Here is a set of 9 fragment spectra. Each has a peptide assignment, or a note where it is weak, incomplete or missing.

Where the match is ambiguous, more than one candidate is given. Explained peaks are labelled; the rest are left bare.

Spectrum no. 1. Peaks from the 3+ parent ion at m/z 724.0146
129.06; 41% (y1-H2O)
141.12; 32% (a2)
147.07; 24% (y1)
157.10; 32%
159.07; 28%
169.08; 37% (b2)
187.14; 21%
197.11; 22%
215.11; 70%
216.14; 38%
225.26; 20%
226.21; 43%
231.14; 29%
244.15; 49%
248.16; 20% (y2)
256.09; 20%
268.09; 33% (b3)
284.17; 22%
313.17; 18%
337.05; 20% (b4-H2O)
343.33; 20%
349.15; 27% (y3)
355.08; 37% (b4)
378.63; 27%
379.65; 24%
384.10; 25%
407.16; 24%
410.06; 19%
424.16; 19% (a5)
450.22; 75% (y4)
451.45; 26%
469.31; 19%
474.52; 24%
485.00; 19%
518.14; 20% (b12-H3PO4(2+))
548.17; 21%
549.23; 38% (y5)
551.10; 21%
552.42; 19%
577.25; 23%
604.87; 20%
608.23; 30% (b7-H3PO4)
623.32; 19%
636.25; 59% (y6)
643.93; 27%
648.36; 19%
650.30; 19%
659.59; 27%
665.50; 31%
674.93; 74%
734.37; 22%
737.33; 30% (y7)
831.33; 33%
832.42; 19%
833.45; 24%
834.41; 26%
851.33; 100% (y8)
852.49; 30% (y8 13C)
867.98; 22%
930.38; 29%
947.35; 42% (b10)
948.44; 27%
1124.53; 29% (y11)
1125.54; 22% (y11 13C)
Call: APVSPSS[Phospho]PSGVSSVNTSVTTTK
Reliability: tentative, 60%
Close rivals: APVS[Phospho]PSSPSGVSSVNTSVTTTK, doubtful, 15%; APVSPSSPS[Phospho]GVSSVNTSVTTTK, doubtful, 15%; APVSPS[Phospho]SPSGVSSVNTSVTTTK, doubtful, 10%
These differ only in where the modification sits.
Precursor neutral mass: 2169.022 Da

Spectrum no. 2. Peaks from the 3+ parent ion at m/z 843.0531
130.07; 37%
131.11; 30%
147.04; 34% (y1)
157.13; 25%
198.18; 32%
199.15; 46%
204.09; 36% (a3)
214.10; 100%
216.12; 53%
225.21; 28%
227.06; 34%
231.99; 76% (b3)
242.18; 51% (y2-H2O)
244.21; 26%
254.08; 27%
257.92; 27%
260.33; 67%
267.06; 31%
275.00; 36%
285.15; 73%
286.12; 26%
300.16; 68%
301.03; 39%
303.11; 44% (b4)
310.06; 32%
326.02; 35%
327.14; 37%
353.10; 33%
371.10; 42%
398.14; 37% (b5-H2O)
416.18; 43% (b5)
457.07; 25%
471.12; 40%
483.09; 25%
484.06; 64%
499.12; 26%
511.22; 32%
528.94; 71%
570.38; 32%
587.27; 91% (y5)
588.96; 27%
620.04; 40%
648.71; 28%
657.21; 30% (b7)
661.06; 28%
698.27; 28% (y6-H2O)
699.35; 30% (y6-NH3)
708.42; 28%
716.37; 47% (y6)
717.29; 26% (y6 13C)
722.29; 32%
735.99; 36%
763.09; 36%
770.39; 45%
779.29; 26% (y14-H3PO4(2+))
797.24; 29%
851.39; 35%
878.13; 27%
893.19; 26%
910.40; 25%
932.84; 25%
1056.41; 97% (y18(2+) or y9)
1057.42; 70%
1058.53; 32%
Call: SGSALLQSQS[Phospho]STEDPKDEPTELK
Reliability: doubtful, 35%
Close rivals: SGSALLQSQSS[Phospho]TEDPKDEPTELK, doubtful, 30%; SGSALLQSQSST[Phospho]EDPKDEPTELK, doubtful, 20%; SGSALLQS[Phospho]QSSTEDPKDEPTELK, doubtful, 10%
These differ only in where the modification sits.
Precursor neutral mass: 2526.137 Da

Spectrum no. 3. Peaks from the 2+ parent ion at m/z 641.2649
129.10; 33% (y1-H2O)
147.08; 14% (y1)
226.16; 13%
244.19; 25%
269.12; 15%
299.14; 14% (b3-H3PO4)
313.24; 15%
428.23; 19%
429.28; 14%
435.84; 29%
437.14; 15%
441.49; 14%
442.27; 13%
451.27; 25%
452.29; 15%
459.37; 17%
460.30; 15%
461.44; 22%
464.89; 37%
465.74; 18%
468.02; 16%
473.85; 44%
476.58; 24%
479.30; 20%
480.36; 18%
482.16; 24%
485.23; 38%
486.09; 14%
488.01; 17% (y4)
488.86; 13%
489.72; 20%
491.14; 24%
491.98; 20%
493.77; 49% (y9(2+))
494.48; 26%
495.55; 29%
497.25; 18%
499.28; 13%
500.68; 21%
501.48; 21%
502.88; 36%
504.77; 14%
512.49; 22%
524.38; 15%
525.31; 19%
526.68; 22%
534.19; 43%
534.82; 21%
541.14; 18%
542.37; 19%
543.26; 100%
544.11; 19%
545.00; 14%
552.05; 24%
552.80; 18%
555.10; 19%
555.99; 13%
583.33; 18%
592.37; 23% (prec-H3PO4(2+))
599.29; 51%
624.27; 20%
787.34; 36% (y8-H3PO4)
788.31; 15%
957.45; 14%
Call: KS[Phospho]TPSRGSSS[Phospho]K
Reliability: leaning, 70%
Close rivals: KS[Phospho]TPS[Phospho]RGSSSK, doubtful, 10%; KS[Phospho]TPSRGSS[Phospho]SK, doubtful, 5%; KS[Phospho]TPSRGS[Phospho]SSK, doubtful, 5%
These differ only in where the modification sits.
Precursor neutral mass: 1280.515 Da

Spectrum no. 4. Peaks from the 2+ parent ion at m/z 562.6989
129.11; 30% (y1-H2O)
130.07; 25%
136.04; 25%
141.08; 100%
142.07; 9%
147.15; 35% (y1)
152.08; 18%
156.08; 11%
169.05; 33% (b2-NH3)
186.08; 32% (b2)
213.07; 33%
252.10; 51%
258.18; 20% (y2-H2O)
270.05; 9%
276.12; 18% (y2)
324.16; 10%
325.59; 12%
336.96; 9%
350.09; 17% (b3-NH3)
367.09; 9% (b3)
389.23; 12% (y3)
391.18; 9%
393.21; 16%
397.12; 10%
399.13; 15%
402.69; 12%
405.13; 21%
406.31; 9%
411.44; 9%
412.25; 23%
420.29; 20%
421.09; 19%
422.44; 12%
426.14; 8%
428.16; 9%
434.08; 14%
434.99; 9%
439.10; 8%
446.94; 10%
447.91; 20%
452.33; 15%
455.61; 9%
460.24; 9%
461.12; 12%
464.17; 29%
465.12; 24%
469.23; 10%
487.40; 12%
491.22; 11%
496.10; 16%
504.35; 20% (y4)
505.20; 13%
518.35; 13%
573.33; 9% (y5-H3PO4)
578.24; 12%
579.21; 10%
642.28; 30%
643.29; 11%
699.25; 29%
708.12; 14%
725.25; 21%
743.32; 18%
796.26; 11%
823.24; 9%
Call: ANT[Phospho]SS[Phospho]DLEK
Reliability: doubtful, 35%
Close rivals: ANT[Phospho]S[Phospho]SDLEK, doubtful, 30%; ANTS[Phospho]S[Phospho]DLEK, doubtful, 30%
These differ only in where the modification sits.
Precursor neutral mass: 1123.383 Da

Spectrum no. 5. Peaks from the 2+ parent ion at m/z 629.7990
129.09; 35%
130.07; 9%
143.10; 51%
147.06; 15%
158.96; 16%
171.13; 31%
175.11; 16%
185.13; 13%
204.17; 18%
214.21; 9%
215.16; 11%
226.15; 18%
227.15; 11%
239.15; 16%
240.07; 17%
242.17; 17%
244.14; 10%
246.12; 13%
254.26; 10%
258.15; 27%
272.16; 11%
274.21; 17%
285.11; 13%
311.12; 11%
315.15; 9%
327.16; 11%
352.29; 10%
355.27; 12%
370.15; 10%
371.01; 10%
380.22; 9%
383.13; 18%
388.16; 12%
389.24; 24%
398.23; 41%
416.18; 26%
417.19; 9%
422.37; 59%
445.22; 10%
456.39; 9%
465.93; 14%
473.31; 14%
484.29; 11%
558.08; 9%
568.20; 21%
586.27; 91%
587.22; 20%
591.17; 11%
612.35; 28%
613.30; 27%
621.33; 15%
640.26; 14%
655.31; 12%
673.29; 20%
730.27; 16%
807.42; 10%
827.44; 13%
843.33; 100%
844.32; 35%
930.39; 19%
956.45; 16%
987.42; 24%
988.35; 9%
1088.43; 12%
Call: none found
Precursor neutral mass: 1257.583 Da

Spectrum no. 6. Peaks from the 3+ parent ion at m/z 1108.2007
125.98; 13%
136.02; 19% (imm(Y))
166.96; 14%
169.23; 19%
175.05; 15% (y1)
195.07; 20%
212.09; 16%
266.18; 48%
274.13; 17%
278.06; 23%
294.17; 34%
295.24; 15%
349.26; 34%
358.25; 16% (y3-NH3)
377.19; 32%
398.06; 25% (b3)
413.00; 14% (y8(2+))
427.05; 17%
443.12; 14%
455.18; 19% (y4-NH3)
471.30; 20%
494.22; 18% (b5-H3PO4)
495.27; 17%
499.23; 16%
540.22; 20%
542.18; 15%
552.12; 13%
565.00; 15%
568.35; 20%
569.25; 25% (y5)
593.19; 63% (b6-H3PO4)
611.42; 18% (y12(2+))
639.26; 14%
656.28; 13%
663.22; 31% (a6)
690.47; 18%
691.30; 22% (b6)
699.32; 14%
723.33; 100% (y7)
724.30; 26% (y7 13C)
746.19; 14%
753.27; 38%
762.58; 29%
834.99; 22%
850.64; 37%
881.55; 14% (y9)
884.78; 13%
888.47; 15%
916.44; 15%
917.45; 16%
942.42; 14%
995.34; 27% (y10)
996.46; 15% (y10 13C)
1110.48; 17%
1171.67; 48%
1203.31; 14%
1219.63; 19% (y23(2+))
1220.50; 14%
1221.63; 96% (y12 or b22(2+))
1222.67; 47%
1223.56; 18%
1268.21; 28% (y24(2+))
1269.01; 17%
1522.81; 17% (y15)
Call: SET[Phospho]PPVPPPPPYLANYPGFPENGTPGPPISR
Reliability: tentative, 55%
Close rivals: S[Phospho]ETPPVPPPPPYLANYPGFPENGTPGPPISR, tentative, 40%
These differ only in where the modification sits.
Precursor neutral mass: 3321.580 Da

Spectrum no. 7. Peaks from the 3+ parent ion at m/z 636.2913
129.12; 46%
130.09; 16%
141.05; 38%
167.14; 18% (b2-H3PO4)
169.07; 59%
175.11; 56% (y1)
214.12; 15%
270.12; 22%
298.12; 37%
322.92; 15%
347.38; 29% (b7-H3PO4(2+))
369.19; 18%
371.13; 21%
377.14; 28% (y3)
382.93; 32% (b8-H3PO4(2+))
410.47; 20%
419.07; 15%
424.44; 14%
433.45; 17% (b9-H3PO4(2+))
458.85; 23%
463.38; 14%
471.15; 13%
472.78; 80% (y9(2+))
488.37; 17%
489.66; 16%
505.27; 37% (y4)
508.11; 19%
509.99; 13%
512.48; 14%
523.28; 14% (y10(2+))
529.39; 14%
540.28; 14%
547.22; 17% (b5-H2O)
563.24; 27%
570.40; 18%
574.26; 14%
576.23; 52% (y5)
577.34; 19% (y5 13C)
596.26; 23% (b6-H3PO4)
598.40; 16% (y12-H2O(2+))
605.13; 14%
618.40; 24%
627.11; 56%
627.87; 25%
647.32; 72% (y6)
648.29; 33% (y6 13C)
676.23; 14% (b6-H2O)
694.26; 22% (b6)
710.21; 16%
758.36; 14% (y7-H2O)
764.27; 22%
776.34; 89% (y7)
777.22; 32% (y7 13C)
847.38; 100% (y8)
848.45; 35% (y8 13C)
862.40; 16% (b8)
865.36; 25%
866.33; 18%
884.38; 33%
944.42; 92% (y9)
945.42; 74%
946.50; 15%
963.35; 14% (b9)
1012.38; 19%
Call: S[Phospho]PTKAEPATPAEAAQSDR
Reliability: fairly confident, 95%
Close rivals: SPT[Phospho]KAEPATPAEAAQSDR, doubtful, 5%
These differ only in where the modification sits.
Modifications: phosphorylation on S1
Chemical formula: C75H124N23O33P
Precursor neutral mass: 1905.852 Da

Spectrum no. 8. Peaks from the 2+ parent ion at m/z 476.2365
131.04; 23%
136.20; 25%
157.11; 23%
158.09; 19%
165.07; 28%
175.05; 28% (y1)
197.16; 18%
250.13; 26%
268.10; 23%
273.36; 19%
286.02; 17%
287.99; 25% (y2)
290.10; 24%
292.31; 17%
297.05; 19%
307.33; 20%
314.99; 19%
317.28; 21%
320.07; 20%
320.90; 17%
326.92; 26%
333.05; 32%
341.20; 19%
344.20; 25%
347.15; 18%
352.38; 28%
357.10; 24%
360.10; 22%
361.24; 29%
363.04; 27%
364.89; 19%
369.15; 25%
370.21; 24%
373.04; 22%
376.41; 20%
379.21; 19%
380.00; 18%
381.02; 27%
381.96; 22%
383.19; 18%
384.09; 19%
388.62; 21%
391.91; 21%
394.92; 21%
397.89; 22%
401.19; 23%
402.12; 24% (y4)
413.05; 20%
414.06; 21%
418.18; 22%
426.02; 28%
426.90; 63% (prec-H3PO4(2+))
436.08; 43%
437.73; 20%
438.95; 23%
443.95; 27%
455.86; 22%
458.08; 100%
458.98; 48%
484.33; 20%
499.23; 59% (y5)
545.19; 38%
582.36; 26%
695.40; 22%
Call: S[Phospho]AITPGGLR
Reliability: tentative, 60%
Close rivals: SAIT[Phospho]PGGLR, doubtful, 35%
These differ only in where the modification sits.
Precursor neutral mass: 950.458 Da

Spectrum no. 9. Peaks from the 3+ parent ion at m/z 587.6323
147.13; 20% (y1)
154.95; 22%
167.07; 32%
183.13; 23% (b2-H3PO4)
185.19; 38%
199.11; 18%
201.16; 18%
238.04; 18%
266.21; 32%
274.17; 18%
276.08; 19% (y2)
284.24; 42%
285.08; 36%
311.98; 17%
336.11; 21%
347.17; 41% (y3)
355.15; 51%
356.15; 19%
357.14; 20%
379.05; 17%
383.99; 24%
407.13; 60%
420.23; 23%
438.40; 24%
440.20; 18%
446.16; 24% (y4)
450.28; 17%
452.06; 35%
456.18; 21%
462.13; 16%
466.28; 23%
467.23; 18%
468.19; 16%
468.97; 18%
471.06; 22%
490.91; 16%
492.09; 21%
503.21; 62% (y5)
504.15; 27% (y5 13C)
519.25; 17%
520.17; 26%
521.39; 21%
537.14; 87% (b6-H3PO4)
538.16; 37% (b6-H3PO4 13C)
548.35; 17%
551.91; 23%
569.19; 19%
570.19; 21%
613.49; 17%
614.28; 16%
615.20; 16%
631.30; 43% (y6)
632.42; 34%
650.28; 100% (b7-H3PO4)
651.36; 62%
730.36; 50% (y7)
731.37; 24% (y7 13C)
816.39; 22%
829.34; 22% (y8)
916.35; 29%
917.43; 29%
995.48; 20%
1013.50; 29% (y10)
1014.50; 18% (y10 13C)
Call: LS[Phospho]PGEALPSVVQGVAEK
Reliability: leaning, 80%
Close rivals: LSPGEALPS[Phospho]VVQGVAEK, doubtful, 15%
These differ only in where the modification sits.
Precursor neutral mass: 1759.875 Da

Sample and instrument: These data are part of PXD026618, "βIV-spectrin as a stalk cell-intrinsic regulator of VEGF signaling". The sample was obtained from Mus musculus. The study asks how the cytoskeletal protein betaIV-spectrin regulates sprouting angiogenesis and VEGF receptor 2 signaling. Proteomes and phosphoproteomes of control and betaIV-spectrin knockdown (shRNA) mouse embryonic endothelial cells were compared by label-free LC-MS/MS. The mass spectrometer used for acquisition was Orbitrap Fusion Lumos. MS2 resolution: low (0.5 m/z tolerance).